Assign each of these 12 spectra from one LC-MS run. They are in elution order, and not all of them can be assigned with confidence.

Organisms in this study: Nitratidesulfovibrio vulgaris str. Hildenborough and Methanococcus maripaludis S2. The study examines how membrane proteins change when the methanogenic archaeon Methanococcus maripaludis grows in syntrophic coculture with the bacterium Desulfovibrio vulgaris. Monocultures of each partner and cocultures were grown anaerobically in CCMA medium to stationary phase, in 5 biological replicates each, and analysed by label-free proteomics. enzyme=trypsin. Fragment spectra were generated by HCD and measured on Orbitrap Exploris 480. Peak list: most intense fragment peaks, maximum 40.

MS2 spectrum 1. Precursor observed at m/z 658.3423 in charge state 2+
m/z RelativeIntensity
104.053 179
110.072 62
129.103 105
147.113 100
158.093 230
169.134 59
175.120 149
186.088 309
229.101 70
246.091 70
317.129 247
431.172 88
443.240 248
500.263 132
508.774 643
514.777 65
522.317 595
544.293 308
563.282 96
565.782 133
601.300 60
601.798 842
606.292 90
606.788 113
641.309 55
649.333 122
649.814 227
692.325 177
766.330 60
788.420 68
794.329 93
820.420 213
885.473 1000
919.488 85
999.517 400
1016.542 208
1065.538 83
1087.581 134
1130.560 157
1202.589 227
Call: no reliable match

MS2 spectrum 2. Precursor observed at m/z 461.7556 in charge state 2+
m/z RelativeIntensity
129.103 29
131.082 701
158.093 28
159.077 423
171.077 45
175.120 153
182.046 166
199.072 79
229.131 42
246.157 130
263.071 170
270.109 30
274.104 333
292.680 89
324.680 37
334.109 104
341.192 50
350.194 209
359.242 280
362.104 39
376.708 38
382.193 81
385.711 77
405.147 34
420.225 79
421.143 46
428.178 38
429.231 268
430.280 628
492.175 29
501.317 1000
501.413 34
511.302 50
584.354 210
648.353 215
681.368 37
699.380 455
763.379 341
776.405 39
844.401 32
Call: not identified
Seems to contain ions of: SADM(ox)AALAR, charge 2, m/z 461.23; its peaks: 159.077 [b2]; 175.120 [y1]; 246.157 [y2]; 274.104 [b3]; 359.242 [y3]; 430.280 [y4]; 492.175 [b5]; 501.317 [y5]; 648.353 [y6]; 763.379 [y7]

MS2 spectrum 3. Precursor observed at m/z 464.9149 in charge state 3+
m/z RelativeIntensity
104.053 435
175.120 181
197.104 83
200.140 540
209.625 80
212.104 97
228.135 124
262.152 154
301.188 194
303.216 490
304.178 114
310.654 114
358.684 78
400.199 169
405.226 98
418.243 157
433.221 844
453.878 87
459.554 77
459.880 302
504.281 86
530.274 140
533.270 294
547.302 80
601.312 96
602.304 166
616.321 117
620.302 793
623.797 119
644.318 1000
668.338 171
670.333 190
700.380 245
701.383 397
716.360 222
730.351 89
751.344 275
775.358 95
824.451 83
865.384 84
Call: none found
Seems to contain ions of: RFEPNMSDDKR, charge 3, m/z 465.56; its peaks: 175.120 [y1]; 303.216 [y2]; 304.178 [b2]; 418.243 [y3]; 433.221 [b3]; 530.274 [b4]; 533.270 [y4]; 620.302 [y5]; 644.318 [b5]; 751.344 [y6]; 775.358 [b6]; 865.384 [y7]

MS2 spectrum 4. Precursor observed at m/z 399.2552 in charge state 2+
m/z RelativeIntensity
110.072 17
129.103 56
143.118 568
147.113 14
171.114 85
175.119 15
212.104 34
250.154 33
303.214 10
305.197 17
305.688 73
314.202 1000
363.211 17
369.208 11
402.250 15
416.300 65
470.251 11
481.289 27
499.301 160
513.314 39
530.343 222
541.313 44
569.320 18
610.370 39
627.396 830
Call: GIPNLRK
Confidence: 95%
Mass error: +4.9 ppm | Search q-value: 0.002
Matched peaks: 129.103 [y1-H2O]; 143.118 [a2]; 147.113 [y1]; 171.114 [b2]; 212.104 [int(PN)]; 250.154 [b3-H2O]; 303.214 [y2]; 305.688 [y5-NH3++]; 314.202 [y5++]; 416.300 [y3]; 481.289 [int(PNLR)]; 513.314 [y4-NH3]; 530.343 [y4]; 610.370 [y5-NH3]; 627.396 [y5]

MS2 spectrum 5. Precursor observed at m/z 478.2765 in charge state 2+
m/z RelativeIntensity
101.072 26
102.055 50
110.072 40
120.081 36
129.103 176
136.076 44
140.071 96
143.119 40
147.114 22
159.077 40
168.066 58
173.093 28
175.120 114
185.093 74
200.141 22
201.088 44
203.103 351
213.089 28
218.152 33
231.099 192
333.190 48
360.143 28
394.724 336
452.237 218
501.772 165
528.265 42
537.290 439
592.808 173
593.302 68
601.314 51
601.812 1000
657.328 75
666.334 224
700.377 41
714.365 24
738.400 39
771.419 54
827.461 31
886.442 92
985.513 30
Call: KIGYYGVR
Confidence: 55%
Matched peaks: 136.076 [Imm-Y]; 175.120 [y1]; 657.328 [y5]; 714.365 [y6]

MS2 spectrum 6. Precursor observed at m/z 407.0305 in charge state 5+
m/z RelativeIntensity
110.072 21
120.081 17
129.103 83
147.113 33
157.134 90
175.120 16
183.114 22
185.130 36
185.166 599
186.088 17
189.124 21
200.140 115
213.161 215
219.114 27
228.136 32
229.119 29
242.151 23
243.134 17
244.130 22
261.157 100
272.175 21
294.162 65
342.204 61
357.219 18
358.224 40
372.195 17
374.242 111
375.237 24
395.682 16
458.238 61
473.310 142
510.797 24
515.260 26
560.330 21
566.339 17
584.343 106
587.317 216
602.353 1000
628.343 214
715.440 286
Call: not identified

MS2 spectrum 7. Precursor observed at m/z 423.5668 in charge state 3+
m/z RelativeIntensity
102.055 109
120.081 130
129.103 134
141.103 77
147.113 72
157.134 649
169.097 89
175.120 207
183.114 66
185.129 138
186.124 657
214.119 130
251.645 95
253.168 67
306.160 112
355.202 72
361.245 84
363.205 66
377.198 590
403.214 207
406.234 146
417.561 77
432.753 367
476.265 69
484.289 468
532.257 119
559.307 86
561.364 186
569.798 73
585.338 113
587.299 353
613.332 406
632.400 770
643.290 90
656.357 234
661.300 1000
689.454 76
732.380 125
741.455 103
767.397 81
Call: no reliable match

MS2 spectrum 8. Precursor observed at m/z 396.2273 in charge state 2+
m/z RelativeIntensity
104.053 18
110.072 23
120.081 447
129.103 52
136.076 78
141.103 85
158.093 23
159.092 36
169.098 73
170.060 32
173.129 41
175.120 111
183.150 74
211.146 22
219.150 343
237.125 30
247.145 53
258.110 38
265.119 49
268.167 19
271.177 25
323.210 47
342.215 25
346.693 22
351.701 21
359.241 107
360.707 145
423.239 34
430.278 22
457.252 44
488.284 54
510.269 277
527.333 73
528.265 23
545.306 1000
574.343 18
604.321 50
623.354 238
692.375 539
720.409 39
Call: VFGEALR
Confidence: 85%
Mass error: +8.0 ppm | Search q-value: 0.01
Matched peaks: 120.081 [Imm-F]; 158.093 [y1-NH3]; 175.120 [y1]; 219.150 [a2]; 247.145 [b2]; 258.110 [int(GEA)]; 271.177 [y2-NH3]; 342.215 [y3-NH3]; 346.693 [y6++]; 359.241 [y3]; 488.284 [y4]; 545.306 [y5]; 692.375 [y6]

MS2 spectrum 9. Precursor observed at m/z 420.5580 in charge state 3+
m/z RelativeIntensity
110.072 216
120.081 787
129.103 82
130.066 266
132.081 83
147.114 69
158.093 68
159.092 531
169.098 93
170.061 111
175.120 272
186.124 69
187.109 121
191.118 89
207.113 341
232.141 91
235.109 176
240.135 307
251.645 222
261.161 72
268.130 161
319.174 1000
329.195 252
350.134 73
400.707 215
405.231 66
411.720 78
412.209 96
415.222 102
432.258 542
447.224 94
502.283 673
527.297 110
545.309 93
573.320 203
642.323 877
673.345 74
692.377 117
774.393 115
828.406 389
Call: VRVGDDWISGR
Confidence: 95%
Mass error: +8.2 ppm | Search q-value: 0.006
Matched peaks: 158.093 [y1-NH3]; 159.092 [Imm-W]; 175.120 [y1]; 232.141 [y2]; 319.174 [y3]; 432.258 [y4]; 527.297 [b5]; 642.323 [b6]; 828.406 [b7]

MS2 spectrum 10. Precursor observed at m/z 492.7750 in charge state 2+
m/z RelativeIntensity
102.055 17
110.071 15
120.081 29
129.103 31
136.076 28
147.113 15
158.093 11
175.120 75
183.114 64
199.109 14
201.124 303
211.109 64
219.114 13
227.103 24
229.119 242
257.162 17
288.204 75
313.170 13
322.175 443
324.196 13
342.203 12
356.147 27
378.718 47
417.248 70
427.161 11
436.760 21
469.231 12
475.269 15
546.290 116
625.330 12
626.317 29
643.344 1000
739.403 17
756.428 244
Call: EVLPEELR
Confidence: 95%
Mass error: +6.8 ppm | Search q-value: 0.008
Matched peaks: 102.055 [a1]; 158.093 [y1-NH3]; 175.120 [y1]; 199.109 [int(PE-CO)]; 201.124 [a2]; 211.109 [b2-H2O]; 227.103 [int(PE)]; 229.119 [b2]; 288.204 [y2]; 313.170 [y5-H2O++]; 322.175 [y5++]; 324.196 [b3-H2O]; 342.203 [b3]; 356.147 [int(PEE)]; 378.718 [y6++]; 417.248 [y3]; 469.231 [int(LPEE)]; 546.290 [y4]; 625.330 [y5-H2O]; 626.317 [y5-NH3]; 643.344 [y5]; 739.403 [y6-NH3]; 756.428 [y6]

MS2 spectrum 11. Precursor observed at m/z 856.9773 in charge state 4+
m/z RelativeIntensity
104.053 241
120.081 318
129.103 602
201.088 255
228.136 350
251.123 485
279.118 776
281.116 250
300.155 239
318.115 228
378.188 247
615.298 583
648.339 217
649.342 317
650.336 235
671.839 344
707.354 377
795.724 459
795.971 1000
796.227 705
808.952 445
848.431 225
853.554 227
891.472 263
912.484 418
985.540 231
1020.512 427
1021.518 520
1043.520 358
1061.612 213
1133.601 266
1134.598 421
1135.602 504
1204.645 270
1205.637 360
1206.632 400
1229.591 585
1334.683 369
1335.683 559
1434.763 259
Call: unknown

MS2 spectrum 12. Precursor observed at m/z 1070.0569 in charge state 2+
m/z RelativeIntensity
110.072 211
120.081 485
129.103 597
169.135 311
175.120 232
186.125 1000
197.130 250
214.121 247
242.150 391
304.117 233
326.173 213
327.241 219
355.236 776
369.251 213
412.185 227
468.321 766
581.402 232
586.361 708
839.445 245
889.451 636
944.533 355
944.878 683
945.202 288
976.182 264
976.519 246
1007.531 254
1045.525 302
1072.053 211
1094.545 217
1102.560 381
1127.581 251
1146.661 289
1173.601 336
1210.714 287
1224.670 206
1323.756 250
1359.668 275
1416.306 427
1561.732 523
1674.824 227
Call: none found